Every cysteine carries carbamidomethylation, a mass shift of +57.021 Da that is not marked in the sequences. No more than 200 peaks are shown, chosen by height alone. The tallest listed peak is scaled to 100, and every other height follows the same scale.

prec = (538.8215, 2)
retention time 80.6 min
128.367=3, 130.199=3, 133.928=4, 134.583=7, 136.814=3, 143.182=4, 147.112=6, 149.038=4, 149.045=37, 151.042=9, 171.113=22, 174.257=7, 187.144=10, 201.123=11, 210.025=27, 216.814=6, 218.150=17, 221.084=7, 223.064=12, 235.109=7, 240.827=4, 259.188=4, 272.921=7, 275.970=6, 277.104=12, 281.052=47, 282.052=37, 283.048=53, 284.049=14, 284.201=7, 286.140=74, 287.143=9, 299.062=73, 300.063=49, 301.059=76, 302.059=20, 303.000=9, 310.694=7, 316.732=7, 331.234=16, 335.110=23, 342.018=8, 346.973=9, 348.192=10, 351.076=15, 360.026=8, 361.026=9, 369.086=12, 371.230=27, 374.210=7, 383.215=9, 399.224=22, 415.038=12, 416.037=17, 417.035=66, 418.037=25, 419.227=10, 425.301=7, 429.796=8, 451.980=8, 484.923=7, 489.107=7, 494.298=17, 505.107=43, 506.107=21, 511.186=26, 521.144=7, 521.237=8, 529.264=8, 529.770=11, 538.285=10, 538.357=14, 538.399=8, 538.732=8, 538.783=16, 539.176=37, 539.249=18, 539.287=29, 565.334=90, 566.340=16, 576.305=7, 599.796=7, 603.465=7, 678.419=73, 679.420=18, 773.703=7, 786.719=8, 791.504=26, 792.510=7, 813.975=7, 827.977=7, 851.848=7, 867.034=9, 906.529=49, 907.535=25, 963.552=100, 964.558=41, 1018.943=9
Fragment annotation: y1 = 147.112 | b2 = 171.113 | y2-NH3 = 201.123 | y2 = 218.150 | b3 = 286.140 | b3 isotope = 287.143 | y3 = 331.234 | internal IAY = 348.192 | a4 = 371.230 | b4 = 399.224 | internal AYIA = 419.227 | y4 = 494.298 | y5 = 565.334 | y5 isotope = 566.340 | y6 = 678.419 | y6 isotope = 679.420 | y7 = 791.504 | y7 isotope = 792.510 | y8 = 906.529 | y8 isotope = 907.535 | y9 = 963.552 | y9 isotope = 964.558
Leading candidate: LGDLIAYIAK
Match confidence: confident, 99%
Molecular formula: C51H85N11O14; Calculated mass: 1075.6277 Da; Error: +0.7 ppm; Backbone bonds with an ion: 9 of 9; Protein: Glyceraldehyde-3-phosphate dehydrogenase, typeI (gap, A0A916NUN6); Location: 325-334; Organism: Dehalococcoides mccartyi; Measured neutral mass: 1075.628 Da; Residues whose order the peaks leave open: none

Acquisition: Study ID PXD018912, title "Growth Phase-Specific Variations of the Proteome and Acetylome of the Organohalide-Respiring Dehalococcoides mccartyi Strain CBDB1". The sample derives from Dehalococcoides mccartyi CBDB1. Recorded for this sample: strain: CBDB1; material: cells; medium: carbonate-buffered synthetic medium with acetate, hydrogen and 1,2,3-trichlorobenzene. The enzyme used for digestion was trypsin.